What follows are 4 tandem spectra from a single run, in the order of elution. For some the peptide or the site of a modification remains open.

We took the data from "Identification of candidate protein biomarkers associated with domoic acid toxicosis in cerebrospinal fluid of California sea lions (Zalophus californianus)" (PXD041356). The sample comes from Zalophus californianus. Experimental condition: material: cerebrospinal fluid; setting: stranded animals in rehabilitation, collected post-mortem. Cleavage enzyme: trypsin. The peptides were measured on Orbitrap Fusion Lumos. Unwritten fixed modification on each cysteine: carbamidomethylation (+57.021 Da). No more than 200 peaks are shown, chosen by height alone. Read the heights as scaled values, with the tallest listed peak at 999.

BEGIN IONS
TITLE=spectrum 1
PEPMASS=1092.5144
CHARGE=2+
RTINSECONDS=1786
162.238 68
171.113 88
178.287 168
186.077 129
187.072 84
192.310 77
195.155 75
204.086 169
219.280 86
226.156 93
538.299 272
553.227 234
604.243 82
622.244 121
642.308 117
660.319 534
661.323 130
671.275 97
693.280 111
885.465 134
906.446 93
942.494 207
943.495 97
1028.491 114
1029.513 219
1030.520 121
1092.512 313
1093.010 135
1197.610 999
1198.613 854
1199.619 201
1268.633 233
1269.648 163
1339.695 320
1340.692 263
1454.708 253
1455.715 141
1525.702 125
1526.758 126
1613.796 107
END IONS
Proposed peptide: EGEGPTSADAAPASGPKPEETGK via the M+1 peak
How sure: 90%
Mods: none | Intensity explained: 69% | Bond coverage: 9 of 22 | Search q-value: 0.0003 | Residues the ladder does not order: E1-G2, E3-A8, P12-A13, P16-K17, P18-K23
Fragment matches:
660.319  y6
885.465  y8
942.494  y9
1029.513  y10
1197.610  y12
1268.633  y13
1339.695  y14
1454.708  y15
187.072  b2
642.308  y6-H2O
553.227  b6-H2O
226.156  int PK
538.299  int PASGPK
661.323  y6 isotope
943.495  y9 isotope
1030.520  y10 isotope
1198.613  y12 isotope
1199.619  y12 2nd isotope
1340.692  y14 isotope
1455.715  y15 isotope

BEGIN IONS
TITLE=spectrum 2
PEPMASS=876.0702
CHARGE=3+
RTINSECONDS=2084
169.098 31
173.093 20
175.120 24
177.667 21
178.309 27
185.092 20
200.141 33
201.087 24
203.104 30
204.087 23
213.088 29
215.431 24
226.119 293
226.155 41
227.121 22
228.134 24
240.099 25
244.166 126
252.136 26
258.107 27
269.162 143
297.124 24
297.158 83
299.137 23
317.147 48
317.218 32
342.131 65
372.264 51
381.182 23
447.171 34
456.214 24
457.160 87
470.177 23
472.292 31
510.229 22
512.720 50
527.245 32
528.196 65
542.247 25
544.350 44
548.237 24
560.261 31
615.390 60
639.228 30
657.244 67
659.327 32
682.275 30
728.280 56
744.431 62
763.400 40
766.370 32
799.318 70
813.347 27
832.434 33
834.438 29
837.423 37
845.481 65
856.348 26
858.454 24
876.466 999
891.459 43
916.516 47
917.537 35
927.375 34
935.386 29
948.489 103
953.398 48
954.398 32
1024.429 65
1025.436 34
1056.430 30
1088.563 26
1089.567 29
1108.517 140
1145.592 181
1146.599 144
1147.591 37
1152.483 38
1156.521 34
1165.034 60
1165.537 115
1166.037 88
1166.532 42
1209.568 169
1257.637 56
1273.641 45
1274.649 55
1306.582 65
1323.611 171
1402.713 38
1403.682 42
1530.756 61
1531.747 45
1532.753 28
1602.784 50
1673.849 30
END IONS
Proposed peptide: AGPAPDEDAEAAGAEQGGDATEATAKPK via the M+1 peak
How sure: 80%
Other contenders: AGPAPDEDAEAAGAEQ(+0.98)GGDATEATAKPK - 20%
The extra dalton could be deamidation or an isotope peak.
Fragment matches (best match):
244.166  y2
372.264  y3
544.350  y5
615.390  y6
744.431  y7
845.481  y8
916.516  y9
1088.563  y11
1145.592  y12
1273.641  y13
1402.713  y14
1530.756  y16
1165.034  y24^2
226.119  b3
297.158  b4
953.398  b10
1024.429  b11
1152.483  b13
226.155  y2-H2O
1156.521  y24-NH3^2
935.386  b10-H2O
269.162  a4
342.131  int PDE
381.182  int PAPD
457.160  int PDED
528.196  int PDEDA
657.244  int PDEDAE
227.121  b3 isotope
954.398  b10 isotope
1025.436  b11 isotope
1089.567  y11 isotope
1146.599  y12 isotope
1165.537  y24^2 isotope
1166.037  y24^2 2nd isotope
1166.532  y24^2 3rd isotope
1274.649  y13 isotope
1531.747  y16 isotope
1532.753  y16 2nd isotope

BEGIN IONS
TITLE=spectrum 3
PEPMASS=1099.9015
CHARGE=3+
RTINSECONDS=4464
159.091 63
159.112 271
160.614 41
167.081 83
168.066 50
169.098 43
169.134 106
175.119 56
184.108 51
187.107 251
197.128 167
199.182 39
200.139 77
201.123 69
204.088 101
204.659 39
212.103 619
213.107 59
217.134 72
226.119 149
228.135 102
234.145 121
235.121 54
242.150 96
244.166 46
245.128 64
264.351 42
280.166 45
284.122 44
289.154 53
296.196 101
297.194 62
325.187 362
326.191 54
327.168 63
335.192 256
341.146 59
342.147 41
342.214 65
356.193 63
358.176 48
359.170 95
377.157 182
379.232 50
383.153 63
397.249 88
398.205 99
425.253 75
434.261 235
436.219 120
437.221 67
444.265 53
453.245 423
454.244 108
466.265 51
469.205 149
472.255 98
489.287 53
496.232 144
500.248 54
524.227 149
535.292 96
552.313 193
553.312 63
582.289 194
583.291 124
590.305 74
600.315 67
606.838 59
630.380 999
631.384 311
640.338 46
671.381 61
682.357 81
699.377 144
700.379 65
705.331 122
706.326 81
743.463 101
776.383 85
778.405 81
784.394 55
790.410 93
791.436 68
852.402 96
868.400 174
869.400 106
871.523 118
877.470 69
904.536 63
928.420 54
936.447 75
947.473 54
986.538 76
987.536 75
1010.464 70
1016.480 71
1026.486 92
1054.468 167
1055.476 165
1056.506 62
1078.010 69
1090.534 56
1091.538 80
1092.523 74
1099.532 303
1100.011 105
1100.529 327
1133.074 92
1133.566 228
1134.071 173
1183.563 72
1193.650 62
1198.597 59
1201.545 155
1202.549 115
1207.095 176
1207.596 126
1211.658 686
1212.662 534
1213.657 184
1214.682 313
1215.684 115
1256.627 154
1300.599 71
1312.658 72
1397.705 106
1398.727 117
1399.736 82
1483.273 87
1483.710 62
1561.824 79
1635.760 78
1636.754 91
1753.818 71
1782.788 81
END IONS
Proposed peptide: SVFPNLQVFPALGN(+0.98)HDYWPQDQLPVVTSK
How sure: 85%
Mods: deamidation on N14 | Intensity explained: 45% | Bond coverage: 14 of 28 | Residues the ladder does not order: S1-V2, F3-Q7, P10-Y17, P24-V25, S28-K29
Fragment matches:
234.145  y2
335.192  y3
434.261  y4
630.380  y6
743.463  y7
871.523  y8
986.538  y9
1211.658  y11
699.377  y12^2
1133.566  y20^2
1207.095  y21^2
1256.627  y22^2
187.107  b2
1092.523  b19^2
1193.650  y11-H2O
169.098  b2-H2O
640.338  b6-H2O
159.112  a2
242.150  int ALG
296.196  int PVV
325.187  int PNL
341.146  int PQD
356.193  int NLQ
359.170  int FPN
453.245  int PNLQ
469.205  int PQDQ
472.255  int FPNL
552.313  int PNLQV
582.289  int PQDQL
159.091  immonium W
326.191  int PNL isotope
553.312  int PNLQV isotope
583.291  int PQDQL isotope
631.384  y6 isotope
987.536  y9 isotope
1134.071  y20^2 isotope
1207.596  y21^2 isotope
1212.662  y11 isotope
1213.657  y11 2nd isotope

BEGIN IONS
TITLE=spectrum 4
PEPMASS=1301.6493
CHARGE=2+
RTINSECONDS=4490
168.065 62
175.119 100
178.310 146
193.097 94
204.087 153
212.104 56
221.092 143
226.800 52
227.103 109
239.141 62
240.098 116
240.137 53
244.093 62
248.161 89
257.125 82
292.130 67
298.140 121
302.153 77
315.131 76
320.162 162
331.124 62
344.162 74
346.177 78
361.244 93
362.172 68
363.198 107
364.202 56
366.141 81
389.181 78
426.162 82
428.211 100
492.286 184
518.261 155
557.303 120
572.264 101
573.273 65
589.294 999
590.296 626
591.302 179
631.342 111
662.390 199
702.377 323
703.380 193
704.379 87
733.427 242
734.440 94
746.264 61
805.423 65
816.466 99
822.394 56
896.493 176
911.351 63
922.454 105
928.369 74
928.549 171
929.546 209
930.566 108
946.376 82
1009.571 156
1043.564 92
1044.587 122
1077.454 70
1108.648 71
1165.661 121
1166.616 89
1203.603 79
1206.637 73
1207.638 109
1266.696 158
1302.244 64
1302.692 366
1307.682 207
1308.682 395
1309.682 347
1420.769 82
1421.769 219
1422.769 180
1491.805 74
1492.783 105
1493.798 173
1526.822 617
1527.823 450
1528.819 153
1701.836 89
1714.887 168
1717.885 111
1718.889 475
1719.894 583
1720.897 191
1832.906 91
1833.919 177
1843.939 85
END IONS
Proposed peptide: GYVFSSENPEAITYDLLLPESTR via the M+1 peak
How sure: 98%
Mods: none | Intensity explained: 49% | Bond coverage: 13 of 22 | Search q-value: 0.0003 | Residues the ladder does not order: G1-Y2, F4-N8, P9-E10, P19-E20, S21-T22
Fragment matches:
175.119  y1
363.198  y3
589.294  y5
702.377  y6
928.549  y8
1043.564  y9
1206.637  y10
1307.682  y11
1420.769  y12
1491.805  y13
1717.885  y15
221.092  b2
320.162  b3
572.264  y5-NH3
302.153  b3-H2O
193.097  a2
298.140  int PEA
331.124  int SEN
364.202  y3 isotope
590.296  y5 isotope
591.302  y5 2nd isotope
703.380  y6 isotope
704.379  y6 2nd isotope
929.546  y8 isotope
1207.638  y10 isotope
1308.682  y11 isotope
1309.682  y11 2nd isotope
1421.769  y12 isotope
1422.769  y12 2nd isotope
1718.889  y15 isotope
1719.894  y15 2nd isotope
1720.897  y15 3rd isotope